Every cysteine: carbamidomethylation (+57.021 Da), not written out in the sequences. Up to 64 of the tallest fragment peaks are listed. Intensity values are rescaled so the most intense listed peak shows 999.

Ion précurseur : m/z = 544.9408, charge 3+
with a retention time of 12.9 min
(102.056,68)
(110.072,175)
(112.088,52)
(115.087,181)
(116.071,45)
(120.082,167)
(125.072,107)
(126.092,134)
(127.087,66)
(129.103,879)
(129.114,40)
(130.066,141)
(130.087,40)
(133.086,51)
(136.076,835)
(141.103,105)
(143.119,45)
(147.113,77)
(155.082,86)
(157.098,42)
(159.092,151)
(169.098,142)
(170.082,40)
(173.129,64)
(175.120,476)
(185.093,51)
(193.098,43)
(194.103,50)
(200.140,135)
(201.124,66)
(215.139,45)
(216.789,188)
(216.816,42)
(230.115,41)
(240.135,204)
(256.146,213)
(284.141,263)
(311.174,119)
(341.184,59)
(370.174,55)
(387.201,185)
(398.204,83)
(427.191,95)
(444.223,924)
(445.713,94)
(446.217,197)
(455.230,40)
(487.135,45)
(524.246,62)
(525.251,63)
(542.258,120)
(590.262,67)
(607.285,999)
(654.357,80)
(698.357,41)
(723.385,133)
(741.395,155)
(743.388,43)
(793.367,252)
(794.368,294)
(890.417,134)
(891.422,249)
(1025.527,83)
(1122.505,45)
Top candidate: AKPAAASGSPWYGPDR picked at isotope +2 [99%]
Molecular formula: C73H107N21O22
Monoisotopic mass: 1629.7900 Da
Explained intensity: 69%
Cleavages seen: 8 of 15
Ion assignments:
(102.056,68) none
(110.072,175) none
(112.088,52) immonium R-NH3
(115.087,181) none
(116.071,45) none
(120.082,167) none
(125.072,107) none
(126.092,134) none
(127.087,66) internal GP-CO
(129.103,879) none
(129.114,40) immonium R
(130.066,141) none
(130.087,40) none
(133.086,51) none
(136.076,835) immonium Y
(141.103,105) internal PA-CO
(143.119,45) none
(147.113,77) none
(155.082,86) internal GP
(157.098,42) internal SP-CO
(159.092,151) immonium W
(169.098,142) internal PA
(170.082,40) none
(173.129,64) none
(175.120,476) y1+
(185.093,51) internal SP
(193.098,43) none
(194.103,50) y3++
(200.140,135) b2+
(201.124,66) none
(215.139,45) none
(216.789,188) none
(216.816,42) none
(230.115,41) internal AAS
(240.135,204) internal PAA
(256.146,213) internal PW-CO
(284.141,263) internal PW
(311.174,119) internal PAAA
(341.184,59) none
(370.174,55) y3-NH3+
(387.201,185) y3+
(398.204,83) internal PAAAS
(427.191,95) y4-NH3+
(444.223,924) y4+
(445.713,94) y7++
(446.217,197) y7++ isotope
(455.230,40) internal PAAASG
(487.135,45) none
(524.246,62) none
(525.251,63) none
(542.258,120) none
(590.262,67) y5-NH3+
(607.285,999) y5+
(654.357,80) b8+
(698.357,41) none
(723.385,133) b9-H2O+
(741.395,155) b9+
(743.388,43) none
(793.367,252) y6+
(794.368,294) y6+ isotope
(890.417,134) y7+
(891.422,249) y7+ isotope
(1025.527,83) none
(1122.505,45) none

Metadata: Sample source (organism): Zea mays. Urea extraction of leaf protein, TCA precipitation, trypsin digestion, high-pH reversed-phase fractionation, anti-malonyllysine antibody enrichment; EASY-nLC 1000 nanoLC with Q Exactive Plus, data-dependent MS/MS. Recorded for this sample: strain: Qingnong-11; material: young leaves; time: four-leaf stage; setting: greenhouse, 25 °C; extract: anti-malonyllysine antibody enrichment of tryptic peptides. Digestion enzyme: trypsin. Peptides were fragmented with HCD and the spectra were recorded on Q Exactive Plus.